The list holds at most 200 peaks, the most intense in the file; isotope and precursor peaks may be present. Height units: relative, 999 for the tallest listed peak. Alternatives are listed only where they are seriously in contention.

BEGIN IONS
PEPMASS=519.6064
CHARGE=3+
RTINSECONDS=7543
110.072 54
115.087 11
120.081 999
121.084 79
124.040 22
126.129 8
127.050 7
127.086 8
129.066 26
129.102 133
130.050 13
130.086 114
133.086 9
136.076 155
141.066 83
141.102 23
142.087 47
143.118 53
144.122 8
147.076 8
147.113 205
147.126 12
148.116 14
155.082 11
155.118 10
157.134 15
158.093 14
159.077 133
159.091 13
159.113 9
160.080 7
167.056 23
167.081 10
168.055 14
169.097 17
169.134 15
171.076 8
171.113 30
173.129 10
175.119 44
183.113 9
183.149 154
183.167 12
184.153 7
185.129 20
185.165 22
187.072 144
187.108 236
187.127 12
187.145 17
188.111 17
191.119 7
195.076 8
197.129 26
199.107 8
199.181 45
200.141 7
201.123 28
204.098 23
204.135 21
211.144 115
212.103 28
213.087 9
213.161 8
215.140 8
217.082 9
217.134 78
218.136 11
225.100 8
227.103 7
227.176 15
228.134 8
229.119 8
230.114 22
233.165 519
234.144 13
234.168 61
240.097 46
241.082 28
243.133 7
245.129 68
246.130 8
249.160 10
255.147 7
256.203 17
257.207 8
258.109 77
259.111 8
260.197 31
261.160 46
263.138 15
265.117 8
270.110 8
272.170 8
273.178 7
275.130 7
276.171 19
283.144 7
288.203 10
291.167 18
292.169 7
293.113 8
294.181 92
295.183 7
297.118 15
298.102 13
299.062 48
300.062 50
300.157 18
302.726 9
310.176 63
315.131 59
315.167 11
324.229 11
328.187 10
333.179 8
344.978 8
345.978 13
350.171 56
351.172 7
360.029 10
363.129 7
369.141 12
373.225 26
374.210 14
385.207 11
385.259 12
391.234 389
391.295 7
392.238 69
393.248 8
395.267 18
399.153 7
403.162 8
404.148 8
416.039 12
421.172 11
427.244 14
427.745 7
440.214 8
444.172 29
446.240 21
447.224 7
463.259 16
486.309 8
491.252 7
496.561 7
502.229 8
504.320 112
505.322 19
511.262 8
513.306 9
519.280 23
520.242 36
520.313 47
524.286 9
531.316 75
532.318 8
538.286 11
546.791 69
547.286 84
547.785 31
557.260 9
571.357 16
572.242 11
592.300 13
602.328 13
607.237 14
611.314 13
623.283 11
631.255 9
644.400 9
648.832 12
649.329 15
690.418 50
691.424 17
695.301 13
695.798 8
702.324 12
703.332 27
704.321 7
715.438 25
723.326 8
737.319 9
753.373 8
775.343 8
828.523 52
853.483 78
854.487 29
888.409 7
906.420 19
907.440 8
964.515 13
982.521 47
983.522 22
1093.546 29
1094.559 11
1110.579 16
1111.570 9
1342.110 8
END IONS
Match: FIGEQEYK(+58.01)LPFK
Certainty: 0.75
Not ruled out: something else 0.25
Observed mass: 1555.797 Da
Peak labels:
147.113 y(1)
294.181 y(2)
391.234 y(3)
504.320 y(4)
690.418 y(5)
853.483 y(6)
427.244 y(6)++
982.521 y(7)
1110.579 y(8)
648.832 y(10)++
261.160 b(2)
447.224 b(4)
704.321 b(6)
129.102 y(1)-H2O
130.086 y(1)-NH3
276.171 y(2)-H2O
373.225 y(3)-H2O
374.210 y(3)-NH3
486.309 y(4)-H2O
964.515 y(7)-H2O
546.791 y(8)-H2O++
547.286 y(8)-NH3++
611.314 y(9)-H2O++
233.165 a(2)
143.118 int(IG-CO)
159.077 int(GE-CO)
171.113 int(IG)
183.149 int(LP-CO)
187.072 int(GE)
211.144 int(LP)
217.134 int(PF-CO)
230.114 int(EQ-CO)
240.097 int(EQ-H2O)
245.129 int(PF)
258.109 int(EQ)
265.117 int(EY-CO)
293.113 int(EY)
297.118 int(GEQ-H2O)
300.157 int(IGE)
315.131 int(GEQ)
350.171 int(YK(+58.01))
403.162 int(QEY-H2O)
421.172 int(QEY)
444.172 int(GEQE)
592.300 int(EYK(+58.01)L)
120.081 imm. F
136.076 imm. Y
121.084 imm. F isotope
144.122 int(IG-CO) isotope
148.116 y(1) isotope
160.080 int(GE-CO) isotope
184.153 int(LP-CO) isotope
218.136 int(PF-CO) isotope
234.168 a(2) isotope
246.130 int(PF) isotope
259.111 int(EQ) isotope
295.183 y(2) isotope
351.172 int(YK(+58.01)) isotope
392.238 y(3) isotope
427.745 y(6)++ isotope
505.322 y(4) isotope
547.785 y(8)-NH3++ isotope
649.329 y(10)++ isotope
691.424 y(5) isotope
854.487 y(6) isotope
983.522 y(7) isotope

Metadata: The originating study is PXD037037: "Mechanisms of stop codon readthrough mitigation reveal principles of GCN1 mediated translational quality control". Organisms in this study: Caenorhabditis elegans and Homo sapiens. Enzymatic digestion was performed using trypsin. Spectra were recorded on Q Exactive HF using HCD fragmentation.